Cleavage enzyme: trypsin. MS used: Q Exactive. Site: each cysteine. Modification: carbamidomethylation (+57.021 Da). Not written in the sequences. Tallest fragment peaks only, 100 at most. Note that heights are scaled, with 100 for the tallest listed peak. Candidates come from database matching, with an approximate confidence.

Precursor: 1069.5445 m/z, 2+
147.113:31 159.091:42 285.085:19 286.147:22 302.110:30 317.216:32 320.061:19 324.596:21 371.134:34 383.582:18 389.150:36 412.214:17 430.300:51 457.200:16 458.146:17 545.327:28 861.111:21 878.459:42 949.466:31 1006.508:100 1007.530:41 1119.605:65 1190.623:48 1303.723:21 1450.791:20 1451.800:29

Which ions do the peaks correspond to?
1006.508 y(10)+
1119.605 y(11)+
430.300 y(4)+
1190.623 y(12)+
878.459 y(8)+
159.091 imm(W)
389.150 b(3)+
371.134 b(3)-H2O+
317.216 y(3)+
147.113 y(1)+
302.110 b(2)+
1451.800 y(14)+ isotope
545.327 y(5)+
1303.723 y(13)+
1450.791 y(14)+

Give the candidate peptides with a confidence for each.
WDSLGEFLALGAGFEDIGIK (99%)

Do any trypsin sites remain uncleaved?
There are none.

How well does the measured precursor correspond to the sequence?
The error is +0.6 ppm relative to the theoretical m/z of 1069.5439.

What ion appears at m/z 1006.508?
You are looking at y(10)+ at m/z 1006.508, which corresponds to the last 10 residues (GAGFEDIGIK), charge 1+.

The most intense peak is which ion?
For m/z 1006.508, the assignment is y(10)+: the last 10 residues (GAGFEDIGIK), charge 1+.